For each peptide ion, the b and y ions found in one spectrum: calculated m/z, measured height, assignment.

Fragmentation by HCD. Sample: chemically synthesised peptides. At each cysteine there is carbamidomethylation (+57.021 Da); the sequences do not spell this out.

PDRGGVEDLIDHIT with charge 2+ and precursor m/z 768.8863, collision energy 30
120.066	11	y1
213.087	12	b2
233.150	29	y2
369.188	27	b3
370.208	111	y3
413.688	39	b8^2
470.230	54	b9^2
485.235	77	y4
526.772	8	b10^2
582.299	21	b6
584.286	197	b11^2
584.796	81	y11^2
598.320	14	y5
652.815	999	b12^2
662.846	41	y12^2
709.357	345	b13^2
711.342	33	b7
826.369	135	b8
939.453	70	b9
955.473	21	y8
1052.537	132	b10
1167.564	490	b11
1168.584	205	y11
1304.623	51	b12

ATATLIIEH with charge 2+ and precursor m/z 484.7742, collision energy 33
156.077	999	y1
173.092	622	b2
244.129	18	b3
285.119	545	y2
312.689	32	y5^2
345.177	89	b4
398.203	583	y3
458.261	21	b5
511.287	560	y4
624.372	350	y5
725.419	344	y6
796.456	387	y7
897.504	22	y8

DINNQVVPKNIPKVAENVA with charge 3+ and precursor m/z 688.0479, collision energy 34
189.123	360	y2
229.118	999	b2
343.161	284	b3
457.204	353	b4
585.263	670	b5
684.331	471	b6
780.449	186	b14^2
783.400	311	b7
827.462	470	y8
937.510	375	b17^2
1122.590	145	b10
1235.674	209	b11
1279.737	235	y12

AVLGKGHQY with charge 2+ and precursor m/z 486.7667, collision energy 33
171.113	723	b2
182.081	75	y1
284.197	55	b3
310.140	123	y2
316.661	42	y5^2
332.200	30	b7^2
341.218	70	b4
345.172	116	y6^2
396.230	109	b8^2
401.714	595	y7^2
447.199	160	y3
451.248	133	y8^2
469.313	10	b5
504.220	228	y4
526.335	22	b6
632.315	160	y5
663.394	251	b7
689.337	902	y6
791.452	12	b8
802.421	999	y7
901.489	22	y8

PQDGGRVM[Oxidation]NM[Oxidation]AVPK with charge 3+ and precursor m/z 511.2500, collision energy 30
147.113	127	y1
226.119	219	b2
244.166	999	y2
341.146	62	b3
343.234	22	y3
429.200	10	b8^2
486.222	102	b9^2
559.740	185	b10^2
567.792	8	y10^2
595.258	327	b11^2
644.792	68	b12^2
653.816	219	y12^2
717.845	170	y13^2
857.393	8	b8
1189.509	7	b11

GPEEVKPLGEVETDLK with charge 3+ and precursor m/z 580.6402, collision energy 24
147.113	147	y1
155.081	605	b2
260.197	655	y2
284.124	382	b3
352.695	187	y6^2
369.195	14	b7^2
375.224	35	y3
413.167	206	b4
425.737	52	b8^2
445.727	42	y8^2
454.248	17	b9^2
476.271	174	y4
512.235	217	b5
518.769	157	b10^2
550.795	273	y10^2
568.303	88	b11^2
605.314	492	y5
614.843	382	y11^2
632.825	69	b12^2
640.330	46	b6
664.377	498	y12^2
683.348	21	b13^2
704.383	265	y6
728.898	643	y13^2
737.383	49	b7
740.862	191	b14^2
793.420	999	y14^2
833.425	70	y7
850.467	68	b8
890.447	222	y8
907.488	41	b9
1003.531	19	y9
1036.531	136	b10
1100.583	202	y10
1135.599	20	b11

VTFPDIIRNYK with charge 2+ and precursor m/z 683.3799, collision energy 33
147.113	59	y1
201.123	169	b2
310.176	20	y2
403.748	52	y6^2
424.219	22	y3
445.245	16	b4
461.261	28	y7^2
509.788	853	y8^2
580.320	74	y4
583.322	277	y9^2
633.846	45	y10^2
693.404	127	y5
806.488	247	y6
921.515	239	y7
1018.568	999	y8
1056.584	16	b9
1165.636	177	y9
1219.647	8	b10
1266.684	48	y10

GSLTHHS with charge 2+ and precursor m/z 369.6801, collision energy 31
106.050	57	y1
145.061	169	b2
241.111	43	y4^2
243.109	999	y2
258.145	7	b3
297.653	139	y5^2
317.159	34	b6^2
341.169	82	y6^2
380.168	288	y3
481.215	509	y4
594.299	154	y5